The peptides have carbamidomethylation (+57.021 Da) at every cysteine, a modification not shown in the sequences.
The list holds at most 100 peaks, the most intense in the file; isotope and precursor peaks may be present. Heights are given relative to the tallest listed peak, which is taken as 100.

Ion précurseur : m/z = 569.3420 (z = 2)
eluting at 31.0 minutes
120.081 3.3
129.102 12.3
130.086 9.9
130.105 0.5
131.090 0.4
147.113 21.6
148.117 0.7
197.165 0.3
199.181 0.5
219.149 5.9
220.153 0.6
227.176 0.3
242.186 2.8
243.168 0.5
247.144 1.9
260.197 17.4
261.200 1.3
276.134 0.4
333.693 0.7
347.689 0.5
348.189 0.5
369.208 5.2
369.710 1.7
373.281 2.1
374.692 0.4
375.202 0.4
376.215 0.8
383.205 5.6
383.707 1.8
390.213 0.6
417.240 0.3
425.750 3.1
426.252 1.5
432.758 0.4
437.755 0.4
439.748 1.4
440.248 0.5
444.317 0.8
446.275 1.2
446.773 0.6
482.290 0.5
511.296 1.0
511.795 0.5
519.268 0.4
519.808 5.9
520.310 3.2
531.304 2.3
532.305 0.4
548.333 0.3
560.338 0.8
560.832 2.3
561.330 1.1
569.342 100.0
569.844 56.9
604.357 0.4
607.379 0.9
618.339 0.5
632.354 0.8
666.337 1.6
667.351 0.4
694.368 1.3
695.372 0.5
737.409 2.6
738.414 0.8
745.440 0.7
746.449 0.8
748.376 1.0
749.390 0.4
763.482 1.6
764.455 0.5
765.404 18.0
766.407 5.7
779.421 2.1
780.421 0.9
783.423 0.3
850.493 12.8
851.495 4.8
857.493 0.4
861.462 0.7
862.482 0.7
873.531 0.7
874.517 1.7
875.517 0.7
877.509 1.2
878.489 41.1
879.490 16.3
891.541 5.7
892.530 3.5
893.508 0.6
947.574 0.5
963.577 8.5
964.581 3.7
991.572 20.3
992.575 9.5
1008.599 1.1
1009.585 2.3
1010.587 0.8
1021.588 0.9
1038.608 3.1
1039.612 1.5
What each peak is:
ion	m/z
y1 +K	147.113
y2 +L	260.197
y3 +I	373.281
y4 +A	444.317
y5 +Y	607.379
y6 +R	763.482
y7 +Q	891.541
y7^2	446.275
y8 +F	1038.608
y8^2	519.808
b2 +VF	247.144
b3 +Q	375.202
b4 +R	531.304
b5 +Y	694.368
b5^2	347.689
b6 +A	765.404
b6^2	383.205
b7 +I	878.489
b7^2	439.748
b8 +L	991.572
y1-H2O	129.102
y1-NH3	130.086
y2-H2O	242.186
y2-NH3	243.168
y6-NH3	746.449
y7-NH3	874.517
y8-NH3	1021.588
y8-NH3^2	511.296
b6-NH3	748.376
b6-NH3^2	374.692
b7-NH3	861.462
a2	219.149
a6	737.409
a7	850.493
a8	963.577
p-H2O^2	560.338
p-NH3^2	560.832
p^2	569.342
internal IL-CO	199.181
internal IL	227.176
internal FQ	276.134
internal QRYA	519.268
F immonium	120.081
y1-H2O iso1	130.105
y1-NH3 iso1	131.090
y1 iso1	148.117
a2 iso1	220.153
y2 iso1	261.200
b6^2 iso1	383.707
b7^2 iso1	440.248
y7^2 iso1	446.773
y8-NH3^2 iso1	511.795
y8^2 iso1	520.310
b4 iso1	532.305
p-NH3^2 iso1	561.330
p^2 iso1	569.844
b5 iso1	695.372
a6 iso1	738.414
b6 iso1	766.407
a7 iso1	851.495
y7-NH3 iso1	875.517
b7 iso1	879.490
a8 iso1	964.581
b8 iso1	992.575
y8 iso1	1039.612
Candidate sequences:
* VFQRYAILK (prob. 99%)
Molecular formula: C55H88N14O12; Theoretical neutral mass: 1136.6706 Da; Share of listed intensity explained: 92%; Cleavages seen: 8 of 8; Order not shown by the fragments: none

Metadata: Sample conditions: run type: standard. Fragmentation | HCD. Source: synthetic peptides.